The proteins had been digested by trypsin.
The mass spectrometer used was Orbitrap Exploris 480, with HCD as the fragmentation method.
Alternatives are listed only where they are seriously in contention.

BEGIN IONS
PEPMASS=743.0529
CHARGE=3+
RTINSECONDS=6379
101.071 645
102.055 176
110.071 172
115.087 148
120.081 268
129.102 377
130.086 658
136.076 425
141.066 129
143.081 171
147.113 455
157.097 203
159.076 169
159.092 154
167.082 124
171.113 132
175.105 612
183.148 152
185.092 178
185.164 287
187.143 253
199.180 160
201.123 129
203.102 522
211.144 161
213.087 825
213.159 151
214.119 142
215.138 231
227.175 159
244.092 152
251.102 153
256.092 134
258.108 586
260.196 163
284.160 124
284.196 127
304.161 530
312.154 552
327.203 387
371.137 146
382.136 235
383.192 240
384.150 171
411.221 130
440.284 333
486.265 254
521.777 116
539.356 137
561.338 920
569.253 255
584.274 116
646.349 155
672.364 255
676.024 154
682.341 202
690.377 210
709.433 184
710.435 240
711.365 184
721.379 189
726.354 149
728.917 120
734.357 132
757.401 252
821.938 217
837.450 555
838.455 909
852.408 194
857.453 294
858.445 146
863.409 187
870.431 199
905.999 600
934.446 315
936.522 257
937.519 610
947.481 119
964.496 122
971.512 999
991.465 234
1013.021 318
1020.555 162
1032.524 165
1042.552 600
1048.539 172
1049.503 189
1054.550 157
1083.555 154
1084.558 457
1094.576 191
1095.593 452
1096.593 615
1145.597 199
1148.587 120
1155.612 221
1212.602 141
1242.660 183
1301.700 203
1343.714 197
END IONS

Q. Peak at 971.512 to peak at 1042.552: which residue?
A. The residue matching the gap of 71.040 is alanine (A), residue mass 71.037.

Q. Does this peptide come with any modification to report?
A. No reportable modification.

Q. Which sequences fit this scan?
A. TTPDVAGEITSIAPDIVKDER, 99%

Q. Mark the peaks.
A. [(304.161, "y2"), (646.349, "y5"), (971.512, "y8"), (486.265, "y8(2+)"), (1042.552, "y9"), (521.777, "y9(2+)"), (1242.660, "y11"), (1343.714, "y12"), (672.364, "y12(2+)"), (821.938, "y15(2+)"), (857.453, "y16(2+)"), (964.496, "y18(2+)"), (1013.021, "y19(2+)"), (203.102, "b2"), (1054.550, "y20-18(2+)"), (185.092, "b2-18"), (175.105, "a2"), (258.108, "internal AGE"), (312.154, "internal PDV"), (383.192, "internal PDVA"), (569.253, "internal PDVAGE"), (102.055, "imm. E")]
Looks chimeric with: GTDGAM(+15.99)VFEPGFLK, charge 2, m/z 742.85; its peaks: y1 147.113, b2 159.076, y2 260.196, y5 561.338, y6 690.377, y7 837.450, y8 936.522, y9 1083.555